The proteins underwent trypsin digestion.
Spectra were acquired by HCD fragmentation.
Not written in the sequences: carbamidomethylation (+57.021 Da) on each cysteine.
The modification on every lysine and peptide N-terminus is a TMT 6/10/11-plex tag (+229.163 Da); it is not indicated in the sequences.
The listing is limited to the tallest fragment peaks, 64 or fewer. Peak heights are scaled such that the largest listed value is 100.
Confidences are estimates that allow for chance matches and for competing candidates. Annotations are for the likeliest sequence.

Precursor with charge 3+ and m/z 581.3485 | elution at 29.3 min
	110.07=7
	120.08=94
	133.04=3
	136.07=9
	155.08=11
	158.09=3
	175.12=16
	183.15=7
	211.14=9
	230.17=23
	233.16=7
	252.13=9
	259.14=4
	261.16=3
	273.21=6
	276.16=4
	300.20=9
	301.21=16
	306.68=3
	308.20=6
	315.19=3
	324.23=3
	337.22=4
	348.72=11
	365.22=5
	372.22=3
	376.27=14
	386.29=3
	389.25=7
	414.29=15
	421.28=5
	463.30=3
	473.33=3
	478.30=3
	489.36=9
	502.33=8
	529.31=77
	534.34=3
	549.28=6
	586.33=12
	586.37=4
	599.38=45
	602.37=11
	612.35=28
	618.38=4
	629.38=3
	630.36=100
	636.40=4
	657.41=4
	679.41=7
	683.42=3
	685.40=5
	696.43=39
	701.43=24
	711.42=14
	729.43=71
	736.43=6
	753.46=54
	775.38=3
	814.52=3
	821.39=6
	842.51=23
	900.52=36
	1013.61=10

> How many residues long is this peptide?
Residues: 14.

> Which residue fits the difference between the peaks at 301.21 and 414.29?
It works out to 113.08, which fits leucine or isoleucine (L/I) (residue mass 113.08).

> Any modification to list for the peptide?
None.

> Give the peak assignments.
120.08,imm. F
155.08,int(GP)
158.09,y1-NH3
175.12,y1
183.15,int(PL-CO)
211.14,int(PL)
230.17,tag ion
233.16,int(LF-CO)
252.13,int(GPP)
259.14,y2-NH3
261.16,int(LF)
273.21,a1
276.16,y2
300.20,y5(2+)
301.21,b1
308.20,int(PPL)
324.23,int(PLL)
348.72,y6(2+)
365.22,int(GPPL)
372.22,y3-NH3
386.29,a2
389.25,y3
414.29,b2
421.28,int(PPLL)
502.33,y4
529.31,b3
599.38,y5
602.37,a4
612.35,b4-H2O
630.36,b4
679.41,y6-NH3
696.43,y6
701.43,a5
711.42,b5-H2O
729.43,b5
736.43,y7-NH3
753.46,y7
814.52,a6
842.51,b6
900.52,y8
1013.61,y9

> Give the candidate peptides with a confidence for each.
ALDTVLFGPPLLTR - 99%

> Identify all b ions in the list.
b1, b2, b3, b4, b5 and b6.

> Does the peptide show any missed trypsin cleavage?
Count: 0.